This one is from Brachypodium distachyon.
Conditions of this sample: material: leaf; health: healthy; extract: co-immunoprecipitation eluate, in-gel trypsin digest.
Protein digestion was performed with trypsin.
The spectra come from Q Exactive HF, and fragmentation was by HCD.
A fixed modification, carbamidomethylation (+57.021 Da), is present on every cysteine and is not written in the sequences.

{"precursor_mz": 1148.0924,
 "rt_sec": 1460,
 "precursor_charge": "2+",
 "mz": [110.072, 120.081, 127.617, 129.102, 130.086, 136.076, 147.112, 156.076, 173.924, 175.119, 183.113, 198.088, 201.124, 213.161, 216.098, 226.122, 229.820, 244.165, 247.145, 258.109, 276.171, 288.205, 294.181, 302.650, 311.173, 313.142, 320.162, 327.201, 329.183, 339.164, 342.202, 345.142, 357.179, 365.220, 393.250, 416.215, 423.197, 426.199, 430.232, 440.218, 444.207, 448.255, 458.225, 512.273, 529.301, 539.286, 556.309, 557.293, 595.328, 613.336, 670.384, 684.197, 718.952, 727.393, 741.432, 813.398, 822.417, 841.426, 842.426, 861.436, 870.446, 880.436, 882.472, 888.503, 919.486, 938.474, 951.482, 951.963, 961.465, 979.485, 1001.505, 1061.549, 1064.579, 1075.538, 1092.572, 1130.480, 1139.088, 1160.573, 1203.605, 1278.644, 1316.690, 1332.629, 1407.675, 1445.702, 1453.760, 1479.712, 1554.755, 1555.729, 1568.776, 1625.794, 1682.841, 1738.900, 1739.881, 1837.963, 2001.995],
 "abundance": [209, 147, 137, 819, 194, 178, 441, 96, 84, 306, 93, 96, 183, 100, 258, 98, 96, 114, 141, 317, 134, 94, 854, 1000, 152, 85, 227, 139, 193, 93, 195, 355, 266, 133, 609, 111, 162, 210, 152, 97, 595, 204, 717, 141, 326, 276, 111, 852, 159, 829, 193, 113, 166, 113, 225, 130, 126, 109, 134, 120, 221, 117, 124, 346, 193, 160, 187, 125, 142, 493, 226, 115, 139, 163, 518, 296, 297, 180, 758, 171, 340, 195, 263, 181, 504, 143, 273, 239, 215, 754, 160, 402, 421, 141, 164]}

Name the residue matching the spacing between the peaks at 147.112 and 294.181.
Gap: 147.069 | Match: phenylalanine (F) | Residue mass: 147.068

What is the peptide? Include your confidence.
ISQEVLGDHLGEEFKGYVFK
Confidence in the match: 99%

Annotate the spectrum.
* 110.07 = imm H
* 120.08 = imm F
* 129.10 = y1-H2O
* 130.09 = y1-NH3
* 136.08 = imm Y
* 147.11 = y1
* 183.11 = b2-H2O
* 198.09 = int(SQ-H2O)
* 201.12 = b2
* 213.16 = int(VL)
* 216.10 = int(SQ)
* 247.15 = int(VF)
* 258.11 = int(QE)
* 276.17 = y2-H2O
* 294.18 = y2
* 311.17 = b3-H2O
* 320.16 = int(GYV)
* 329.18 = b3
* 342.20 = int(EVL)
* 345.14 = int(SQE)
* 357.18 = int(QEV)
* 393.25 = y3
* 423.20 = int(LGDH)
* 430.23 = a4
* 440.22 = b4-H2O
* 444.21 = int(SQEV)
* 448.26 = int(KGYV)
* 458.23 = b4
* 529.30 = a5
* 539.29 = b5-H2O
* 556.31 = y4
* 557.29 = b5
* 613.34 = y5
* 670.38 = b6
* 727.39 = b7
* 741.43 = y6
* 813.40 = y14++
* 842.43 = b8
* 861.44 = b16-H2O++
* 870.45 = b16++
* 888.50 = y7
* 919.49 = y16++
* 951.96 = b17++
* 961.47 = b9-H2O
* 979.49 = b9
* 1001.51 = b18++
* 1064.58 = a10
* 1075.54 = b10-NH3
* 1092.57 = b10
* 1139.09 = precursor-H2O++
* 1203.61 = y10
* 1278.64 = b12
* 1316.69 = y11
* 1407.68 = b13
* 1453.76 = y12
* 1554.76 = b14
* 1568.78 = y13
* 1625.79 = y14
* 1682.84 = b15
* 1738.90 = y15
* 1739.88 = b16
* 1837.96 = y16
* 2002.00 = b18